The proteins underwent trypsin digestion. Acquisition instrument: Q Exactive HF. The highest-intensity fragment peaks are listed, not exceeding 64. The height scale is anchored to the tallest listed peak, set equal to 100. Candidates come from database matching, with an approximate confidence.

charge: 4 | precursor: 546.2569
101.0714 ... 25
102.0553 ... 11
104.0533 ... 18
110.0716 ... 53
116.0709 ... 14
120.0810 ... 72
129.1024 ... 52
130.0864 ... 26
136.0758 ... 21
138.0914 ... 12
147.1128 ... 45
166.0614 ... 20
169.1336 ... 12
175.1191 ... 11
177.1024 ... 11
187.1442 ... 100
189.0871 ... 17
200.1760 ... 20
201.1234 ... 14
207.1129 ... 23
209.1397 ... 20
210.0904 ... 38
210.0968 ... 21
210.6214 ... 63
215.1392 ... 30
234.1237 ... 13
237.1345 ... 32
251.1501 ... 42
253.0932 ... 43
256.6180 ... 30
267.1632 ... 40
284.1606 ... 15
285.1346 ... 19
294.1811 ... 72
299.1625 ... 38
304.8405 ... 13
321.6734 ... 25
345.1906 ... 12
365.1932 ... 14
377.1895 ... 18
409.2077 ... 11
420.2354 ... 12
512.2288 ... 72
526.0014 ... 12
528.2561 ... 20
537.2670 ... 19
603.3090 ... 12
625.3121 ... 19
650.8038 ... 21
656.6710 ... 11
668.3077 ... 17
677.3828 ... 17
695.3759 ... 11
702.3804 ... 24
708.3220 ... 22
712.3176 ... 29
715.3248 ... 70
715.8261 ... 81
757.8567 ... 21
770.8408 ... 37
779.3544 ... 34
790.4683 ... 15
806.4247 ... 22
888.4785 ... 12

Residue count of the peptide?
Its length is 18 residues.

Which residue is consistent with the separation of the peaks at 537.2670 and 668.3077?
They sit 131.0407 apart, and that matches methionine (M) (residue mass 131.0405).

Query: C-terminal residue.
The residue is lysine (K).

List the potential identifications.
IHGGM(+15.99)IQEDRFDVMNEFK, 99%

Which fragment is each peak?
{"y1 +K": 147.1128, "y2 +F": 294.1811, "y4 +NE": 537.2670, "y5 +M": 668.3077, "y11++": 715.3248, "y12++ +Q": 779.3544, "b2 +IH": 251.1501, "b4 +GG": 365.1932, "b5 +M(+15.99)": 512.2288, "b5++": 256.6180, "b6 +I": 625.3121, "b7++ +Q": 377.1895, "b11++": 650.8038, "b12++ +D": 708.3220, "b13++ +V": 757.8567, "y1-H2O": 129.1024, "y1-NH3": 130.0864, "y12-NH3++": 770.8408, "imm. Q": 101.0714, "imm. E": 102.0553, "imm. M": 104.0533, "imm. H": 110.0716, "imm. F": 120.0810, "y11++ isotope": 715.8261}

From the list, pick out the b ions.
b2, b4, b5, b6, b7, b11, b12 and b13.

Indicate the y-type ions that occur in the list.
y1, y2, y4, y5, y11 and y12.

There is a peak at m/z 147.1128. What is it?
For m/z 147.1128, the assignment is y1: the last residue (K), charge 1+.

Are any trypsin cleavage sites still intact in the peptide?
Count: 1. Location: after R10.